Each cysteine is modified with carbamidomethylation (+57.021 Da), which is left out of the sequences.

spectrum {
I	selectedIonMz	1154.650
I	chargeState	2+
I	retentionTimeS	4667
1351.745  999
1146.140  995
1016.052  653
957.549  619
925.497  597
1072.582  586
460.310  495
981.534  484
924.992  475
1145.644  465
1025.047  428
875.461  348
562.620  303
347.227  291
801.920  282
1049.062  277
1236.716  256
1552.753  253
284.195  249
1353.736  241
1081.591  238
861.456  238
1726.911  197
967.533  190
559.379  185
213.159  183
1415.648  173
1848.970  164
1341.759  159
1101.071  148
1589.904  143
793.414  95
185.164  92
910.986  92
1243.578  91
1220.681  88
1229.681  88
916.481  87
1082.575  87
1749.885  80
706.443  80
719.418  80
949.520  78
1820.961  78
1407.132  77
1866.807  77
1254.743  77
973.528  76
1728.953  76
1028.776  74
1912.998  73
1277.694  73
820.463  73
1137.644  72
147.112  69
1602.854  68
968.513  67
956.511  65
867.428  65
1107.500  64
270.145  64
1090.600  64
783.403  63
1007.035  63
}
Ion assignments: 147.112: y(1) +K, 347.227: y(3) +SI, 460.310: y(4) +I, 559.379: y(5) +V, 706.443: y(6) +F, 957.549: y(9) +GGH, 1072.582: y(10) +N[Deamidated], 1341.759: y(12) +LR, 1726.911: y(15) +HTF, 956.511: y(17) 2+ +NA, 213.159: b(2) +IV, 284.195: b(3) +A, 719.418: b(7), 820.463: b(8) +T, 967.533: b(9) +F, 1236.716: b(11) +LR, 1351.745: b(12) +N[Deamidated], 1602.854: b(15) +GGH, 801.920: b(15) 2+, 875.461: b(16) 2+ +F, 1848.970: b(17) +V, 924.992: b(17) 2+, 981.534: b(18) 2+ +I, 1025.047: b(19) 2+ +S, 1081.591: b(20) 2+ +I, 949.520: b(9)-H2O, 793.414: b(15)-NH3 2+, 916.481: b(17)-NH3 2+, 1016.052: b(19)-H2O 2+, 185.164: a(2), 1145.644: p-H2O 2+, 1146.140: p-NH3 2+, 925.497: b(17) 2+ 13C
First choice: IVALNAHTFLRN[Deamidated]GGHFVISIK
Match confidence: 99%
Intensity explained: 75%
Backbone bonds with an ion: 15 of 20
Source protein: rRNA 2'-O-methyltransferase fibrillarin (FBL, P22087)
Organism: Homo sapiens
Neutral mass: 2307.285 Da

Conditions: Sample species: Homo sapiens. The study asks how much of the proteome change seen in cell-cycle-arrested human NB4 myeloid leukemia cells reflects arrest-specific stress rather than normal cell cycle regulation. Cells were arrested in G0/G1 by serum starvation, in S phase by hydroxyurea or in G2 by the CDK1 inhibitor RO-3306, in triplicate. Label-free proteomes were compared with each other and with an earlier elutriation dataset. The sample: strain: NB4; material: cells; medium: RPMI-1640; method: label-free nanoLC-MS/MS, Q Exactive, Top10 HCD. The enzyme used for digestion was trypsin. The spectra were recorded with HCD fragmentation.